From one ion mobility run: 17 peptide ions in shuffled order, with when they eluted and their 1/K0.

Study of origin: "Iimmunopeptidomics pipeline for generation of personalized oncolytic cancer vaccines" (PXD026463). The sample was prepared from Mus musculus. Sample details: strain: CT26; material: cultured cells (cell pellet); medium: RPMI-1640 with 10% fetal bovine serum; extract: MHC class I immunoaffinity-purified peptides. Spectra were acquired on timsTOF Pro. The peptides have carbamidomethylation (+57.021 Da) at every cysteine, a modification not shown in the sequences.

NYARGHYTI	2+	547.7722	10.6	0.932
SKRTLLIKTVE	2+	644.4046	10.1	0.993
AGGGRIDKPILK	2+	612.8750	12.0	0.970
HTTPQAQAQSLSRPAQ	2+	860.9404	10.8	1.131
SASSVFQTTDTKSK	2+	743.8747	10.7	1.083
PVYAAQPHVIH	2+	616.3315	13.6	0.991
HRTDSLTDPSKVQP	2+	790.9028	11.4	1.065
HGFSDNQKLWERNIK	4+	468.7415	13.2	0.811
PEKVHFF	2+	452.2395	17.4	0.820
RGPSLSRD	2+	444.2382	11.2	0.804
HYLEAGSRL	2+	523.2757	12.0	0.900
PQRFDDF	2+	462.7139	16.1	0.809
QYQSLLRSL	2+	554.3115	21.0	0.906
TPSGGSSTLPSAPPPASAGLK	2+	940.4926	16.7	1.161
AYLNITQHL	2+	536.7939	20.3	0.917
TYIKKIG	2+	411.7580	8.5	0.817
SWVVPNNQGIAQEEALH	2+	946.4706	21.1	1.162